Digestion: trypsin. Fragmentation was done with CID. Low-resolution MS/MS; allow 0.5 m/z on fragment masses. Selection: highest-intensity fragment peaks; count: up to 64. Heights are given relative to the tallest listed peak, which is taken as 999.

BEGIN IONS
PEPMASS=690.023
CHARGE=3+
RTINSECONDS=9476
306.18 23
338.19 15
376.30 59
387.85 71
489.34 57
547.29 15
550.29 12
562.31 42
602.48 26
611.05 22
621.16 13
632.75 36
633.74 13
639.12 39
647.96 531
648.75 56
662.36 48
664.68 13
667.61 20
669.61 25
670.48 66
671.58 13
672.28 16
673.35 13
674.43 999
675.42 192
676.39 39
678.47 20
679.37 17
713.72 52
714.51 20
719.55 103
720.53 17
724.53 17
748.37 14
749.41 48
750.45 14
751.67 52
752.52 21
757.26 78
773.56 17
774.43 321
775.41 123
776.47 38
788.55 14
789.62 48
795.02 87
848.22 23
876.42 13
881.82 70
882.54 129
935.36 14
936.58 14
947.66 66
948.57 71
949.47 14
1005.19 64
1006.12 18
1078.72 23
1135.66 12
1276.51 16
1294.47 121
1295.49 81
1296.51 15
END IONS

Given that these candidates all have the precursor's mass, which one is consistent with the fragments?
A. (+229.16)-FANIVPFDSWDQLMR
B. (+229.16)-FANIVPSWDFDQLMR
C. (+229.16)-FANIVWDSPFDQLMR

(+229.16)-FANIVPFDSWDQLMR, listed as A. Matches (b and y ions) = 10 for A, 8 for B and 8 for C.

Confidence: 0.99
Interpreted peaks: 306.18 y2, 562.31 b3, 611.05 b9^2+, 647.96 y10^2+, 662.36 y5, 774.43 b5, 775.41 b5 isotope, 848.22 y6, 947.66 b14^2+, 1294.47 y10, 1295.49 y10 isotope